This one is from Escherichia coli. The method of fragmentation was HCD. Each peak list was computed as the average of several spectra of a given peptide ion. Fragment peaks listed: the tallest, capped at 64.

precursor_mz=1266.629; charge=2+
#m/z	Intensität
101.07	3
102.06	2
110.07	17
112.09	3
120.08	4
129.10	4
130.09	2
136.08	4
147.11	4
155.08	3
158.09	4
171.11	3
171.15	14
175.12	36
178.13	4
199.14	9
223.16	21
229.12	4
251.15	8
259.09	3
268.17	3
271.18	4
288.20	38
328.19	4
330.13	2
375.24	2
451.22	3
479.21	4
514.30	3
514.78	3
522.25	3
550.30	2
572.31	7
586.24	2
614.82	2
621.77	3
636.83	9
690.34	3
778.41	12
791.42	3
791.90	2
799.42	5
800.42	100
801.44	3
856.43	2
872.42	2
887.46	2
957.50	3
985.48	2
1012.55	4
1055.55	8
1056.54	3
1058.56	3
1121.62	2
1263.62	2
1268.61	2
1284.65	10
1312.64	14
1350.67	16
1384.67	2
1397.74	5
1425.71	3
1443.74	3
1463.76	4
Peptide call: M(+15.99)DSLNLNKHISGQFNAELESIR (0.90)
Mods: oxidation on M1
Elemental formula: C107H174N32O37S
Intensity explained: 57%
Bonds covered: 5 of 21
Residues the ladder does not order: M1-H9, S11-E19
Marked peaks:
101.07  Imm-Q
102.06  Imm-E
110.07  Imm-H
112.09  Imm-R-NH3
120.08  Imm-F
158.09  y1-NH3
175.12  y1
223.16  HI-CO internal
251.15  HI internal
271.18  y2-NH3
288.20  y2
375.24  y3
791.90  y14-H2O^2
800.42  y7-NH3
801.44  y7-NH3 13C
1350.67  y12
1463.76  y13